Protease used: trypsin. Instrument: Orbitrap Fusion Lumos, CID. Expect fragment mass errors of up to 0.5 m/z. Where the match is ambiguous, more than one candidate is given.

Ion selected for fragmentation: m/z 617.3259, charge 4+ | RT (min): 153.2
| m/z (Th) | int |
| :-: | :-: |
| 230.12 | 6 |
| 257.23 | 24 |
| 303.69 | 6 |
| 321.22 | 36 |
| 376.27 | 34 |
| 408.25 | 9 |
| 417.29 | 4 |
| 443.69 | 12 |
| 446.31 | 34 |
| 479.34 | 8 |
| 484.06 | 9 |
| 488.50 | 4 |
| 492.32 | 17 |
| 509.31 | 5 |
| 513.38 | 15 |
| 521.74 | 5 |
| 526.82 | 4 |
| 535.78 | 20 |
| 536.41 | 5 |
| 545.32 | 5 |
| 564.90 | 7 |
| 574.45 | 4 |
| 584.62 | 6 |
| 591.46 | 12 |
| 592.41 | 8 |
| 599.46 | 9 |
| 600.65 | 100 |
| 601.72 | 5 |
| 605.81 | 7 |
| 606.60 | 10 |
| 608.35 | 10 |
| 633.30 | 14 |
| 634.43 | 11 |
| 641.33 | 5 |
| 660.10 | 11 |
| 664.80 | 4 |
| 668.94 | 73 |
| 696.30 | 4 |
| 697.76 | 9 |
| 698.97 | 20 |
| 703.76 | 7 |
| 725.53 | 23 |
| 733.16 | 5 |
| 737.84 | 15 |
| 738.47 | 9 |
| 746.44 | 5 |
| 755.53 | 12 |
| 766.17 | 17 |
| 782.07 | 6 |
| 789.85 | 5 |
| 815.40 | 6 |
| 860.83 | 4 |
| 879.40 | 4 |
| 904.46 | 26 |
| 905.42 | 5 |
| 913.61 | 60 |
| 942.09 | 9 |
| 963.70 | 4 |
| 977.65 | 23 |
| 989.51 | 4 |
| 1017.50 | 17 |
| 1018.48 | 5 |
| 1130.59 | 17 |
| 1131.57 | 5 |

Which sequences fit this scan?
[TMT6plex]-C[Carbamidomethyl]QDLSALLHELSNDGAHK[TMT6plex] (0.99)

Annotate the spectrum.
| m/z | ion |
|---|---|
| 257.23 | y2(2+) |
| 321.22 | y4(2+) |
| 376.27 | y1 |
| 446.31 | y10(3+) |
| 479.34 | y7(2+) |
| 484.06 | y11(3+) |
| 513.38 | y2 |
| 535.78 | y8(2+) |
| 591.46 | y9-18(2+) |
| 600.65 | y9(2+) |
| 633.30 | b3 |
| 641.33 | y4 |
| 668.94 | y10(2+) |
| 697.76 | b17(3+) |
| 698.97 | b10(2+) |
| 725.53 | y11(2+) |
| 738.47 | y5-18 |
| 755.53 | b11(2+) |
| 782.07 | y12(2+) |
| 815.40 | b5-18 |
| 904.46 | b6 |
| 905.42 | b6 M+1 |
| 913.61 | b14(2+) |
| 942.09 | b15(2+) |
| 977.65 | b16(2+) |
| 989.51 | a7 |
| 1017.50 | b7 |
| 1018.48 | b7 M+1 |
| 1130.59 | b8 |
| 1131.57 | b8 M+1 |

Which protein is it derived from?
BTB/POZ domain-containing protein KCTD20 (KCTD20, Q7Z5Y7), residues 216 to 233.

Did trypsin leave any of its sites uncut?
None.

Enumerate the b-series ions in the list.
b3, b6, b7, b8, b10, b11, b14, b15, b16 and b17.

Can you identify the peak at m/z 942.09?
The peak at m/z 942.09 is assigned to b15(2+), which represents the first 15 residues (CQDLSALLHELSNDG), charge 2+.